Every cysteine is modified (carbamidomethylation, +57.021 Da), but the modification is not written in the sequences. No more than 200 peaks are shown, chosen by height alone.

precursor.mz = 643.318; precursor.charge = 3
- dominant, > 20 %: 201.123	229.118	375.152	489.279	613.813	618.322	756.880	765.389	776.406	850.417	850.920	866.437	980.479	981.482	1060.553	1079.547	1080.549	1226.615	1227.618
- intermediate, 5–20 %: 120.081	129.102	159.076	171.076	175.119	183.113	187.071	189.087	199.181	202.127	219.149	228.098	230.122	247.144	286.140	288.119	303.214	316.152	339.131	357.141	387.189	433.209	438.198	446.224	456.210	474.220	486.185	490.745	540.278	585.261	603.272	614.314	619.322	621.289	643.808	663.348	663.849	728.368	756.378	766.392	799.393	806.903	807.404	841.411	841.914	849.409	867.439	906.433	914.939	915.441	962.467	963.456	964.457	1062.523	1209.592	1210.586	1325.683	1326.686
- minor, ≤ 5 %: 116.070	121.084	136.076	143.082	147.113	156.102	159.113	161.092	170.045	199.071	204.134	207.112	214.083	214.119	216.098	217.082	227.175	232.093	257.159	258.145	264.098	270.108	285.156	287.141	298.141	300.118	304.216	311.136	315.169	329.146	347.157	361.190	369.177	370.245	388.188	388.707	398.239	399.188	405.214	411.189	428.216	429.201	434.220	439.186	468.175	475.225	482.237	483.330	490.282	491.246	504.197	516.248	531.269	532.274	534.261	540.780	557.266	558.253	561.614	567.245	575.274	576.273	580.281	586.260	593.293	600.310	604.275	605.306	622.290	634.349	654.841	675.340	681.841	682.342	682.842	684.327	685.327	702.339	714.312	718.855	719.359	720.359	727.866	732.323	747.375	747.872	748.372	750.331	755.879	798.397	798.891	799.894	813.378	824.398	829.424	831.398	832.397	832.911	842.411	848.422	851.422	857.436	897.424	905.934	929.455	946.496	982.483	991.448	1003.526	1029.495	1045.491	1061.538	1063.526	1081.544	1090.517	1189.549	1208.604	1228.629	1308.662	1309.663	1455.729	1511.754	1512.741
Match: VESTGEVFVNTFEGEKR (secure, 99%)
Formula: C84H130N22O30
Explained intensity: 77%
Bonds covered: 15 of 16
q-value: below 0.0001
Protein: peptidylprolyl isomerase (KIW84_070097, A0A9D4ZTX9)
Protein positions: 165-181
Species: Pisum sativum
Precursor neutral mass: 1926.932 Da
Peak annotations: 201.123 a2, 980.479 y8, 1226.615 y10, 850.920 y15^2 isotope, 1227.618 y10 isotope, 229.118 b2, 981.482 y8 isotope, 1079.547 y9, 1080.549 y9 isotope, 850.417 y15^2, 765.389 y6, 866.437 y7, 756.880 y13^2 isotope, 489.279 y4, 618.322 y5, 375.152 int ESTG, 613.813 y10^2, 120.081 F immonium, 614.314 y10^2 isotope, 303.214 y2, 1325.683 y11, 756.378 y13^2, 963.456 y8-NH3, 663.849 y11^2 isotope, 867.439 y7 isotope, 286.140 int GEV, 1326.686 y11 isotope, 663.348 y11^2, 807.404 y14^2 isotope, 219.149 int VF-CO, 175.119 y1, 288.119 int TGE, 187.071 int GE, 1209.592 y10-NH3, 540.278 y9^2, 806.903 y14^2, 474.220 b5, 906.433 y16-NH3^2, 766.392 y6 isotope, 841.914 y15-NH3^2, 964.457 y8-NH3 isotope, 247.144 int VF, 962.467 y8-H2O, 202.127 a2 isotope, 456.210 b5-H2O, 619.322 y5 isotope, 316.152 b3, 914.939 y16^2, 1210.586 y10-NH3 isotope, 189.087 int ST, 171.076 int ST-H2O, 490.745 y8^2, 728.368 y12^2 isotope, 159.076 int TG, 387.189 int TGEV, 230.122 b2 isotope, 433.209 int GEVF, 446.224 a5, 841.411 y15-H2O^2, 540.780 y9^2 isotope, 842.411 y15-NH3^2 isotope, 684.327 b7-H2O, 490.282 y4 isotope, 161.092 int ST-CO, 702.339 b7, 298.141 b3-H2O, 905.934 y16-H2O^2, 747.872 y13-NH3^2, 747.375 y6-H2O, 1511.754 y13, 798.397 y14-NH3^2, 199.071 int ES-H2O, 727.866 y12^2, 848.422 y7-H2O, 600.310 y5-H2O, 1061.538 y9-H2O, 748.372 y13-NH3^2 isotope, 491.246 y8^2 isotope, 831.398 b8-H2O, 654.841 y11-NH3^2, 605.306 y10-NH3^2, 214.119 int VN, 719.359 y12-NH3^2, 1208.604 y10-H2O, 1045.491 b10-NH3, 399.188 b4-H2O, 982.483 y8 2nd isotope, 1228.629 y10 2nd isotope, 685.327 b7-H2O isotope, 851.422 y15^2 2nd isotope, 1309.663 y11-NH3 isotope, 718.855 y12-H2O^2, 216.098 int NT, 287.141 int GEV isotope, 270.108 int TGE-H2O, 475.225 b5 isotope, 304.216 y2 isotope, 258.145 int EK, 217.082 int ES, 531.269 y9-H2O^2, 1308.662 y11-NH3, 361.190 int FVN, 315.169 int VNT, 1081.544 y9 2nd isotope, 121.084 F immonium isotope
Probably co-isolated: IIGGGLPVGAYGGR/2 at m/z 643.87, with 227.175 b2, 398.239 b5, 580.281 y6, 776.406 y8, 1003.526 y11, 1060.553 y12

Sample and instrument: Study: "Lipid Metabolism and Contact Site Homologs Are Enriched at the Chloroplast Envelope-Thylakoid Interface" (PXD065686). The sample analysed here came from Lathyrus oleraceus. Sample conditions: material: chloroplast membrane fraction; extract: sucrose gradient membrane fraction, in-gel tryptic digest. Protein digestion was performed with trypsin. Spectra from Orbitrap Eclipse.